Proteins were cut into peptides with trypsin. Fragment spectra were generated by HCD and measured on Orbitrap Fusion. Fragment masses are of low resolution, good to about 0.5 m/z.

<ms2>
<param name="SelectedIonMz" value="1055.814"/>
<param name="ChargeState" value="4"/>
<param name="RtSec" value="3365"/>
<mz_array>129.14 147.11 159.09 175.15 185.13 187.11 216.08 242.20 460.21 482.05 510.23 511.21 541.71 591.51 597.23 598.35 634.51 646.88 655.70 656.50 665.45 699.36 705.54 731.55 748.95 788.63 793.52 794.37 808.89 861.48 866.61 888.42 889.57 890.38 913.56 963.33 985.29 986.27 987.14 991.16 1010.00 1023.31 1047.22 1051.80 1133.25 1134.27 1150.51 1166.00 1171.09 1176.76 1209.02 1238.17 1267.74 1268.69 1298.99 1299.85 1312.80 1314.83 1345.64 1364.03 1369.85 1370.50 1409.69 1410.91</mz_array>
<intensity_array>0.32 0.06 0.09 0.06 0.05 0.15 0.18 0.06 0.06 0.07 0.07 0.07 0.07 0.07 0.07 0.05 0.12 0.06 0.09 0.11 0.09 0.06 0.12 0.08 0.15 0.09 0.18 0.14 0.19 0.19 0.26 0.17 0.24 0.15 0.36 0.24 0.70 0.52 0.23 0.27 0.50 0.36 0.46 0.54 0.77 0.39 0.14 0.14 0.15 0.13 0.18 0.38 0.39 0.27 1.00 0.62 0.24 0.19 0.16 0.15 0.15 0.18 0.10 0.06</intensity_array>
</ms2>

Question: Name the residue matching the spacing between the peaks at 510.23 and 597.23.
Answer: For a gap of 87.00, the match is serine (S), with residue mass 87.03.

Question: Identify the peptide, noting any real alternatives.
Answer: {"SVVSHSLTTLGVEVSKPPPQHDKIEASEPSFPLHESILK": "very strong, 99%"}

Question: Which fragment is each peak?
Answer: y1-H2O = 129.14 | y1 = 147.11 | a2 = 159.09 | b2 = 187.11 | y2-H2O = 242.20 | y4 = 460.21 | b5 = 510.23 | b11++ = 541.71 | b12++ = 591.51 | b6 = 597.23 | y11++ = 634.51 | b13++ = 655.70 | y12++ = 699.36 | b14++ = 705.54 | b15++ = 748.95 | b8-H2O = 793.52 | b23+++ = 808.89 | b17++ = 861.48 | b25+++ = 889.57 | b26+++ = 913.56 | y17++ = 963.33 | b28+++ = 985.29 | y28+++ = 1047.22 | b33+++ = 1166.00 | y32+++ = 1171.09 | y33+++ = 1209.02 | y11 = 1267.74 | y11 13C = 1268.69 | y23++ = 1298.99 | y37+++ = 1345.64 | b14 = 1409.69

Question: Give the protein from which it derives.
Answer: Lamina-associated polypeptide 2, isoforms alpha/zeta (Tmpo, Q61033), residues 461 to 499.

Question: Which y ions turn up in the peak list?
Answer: y1, y4, y11, y12, y17, y23, y28, y32, y33 and y37.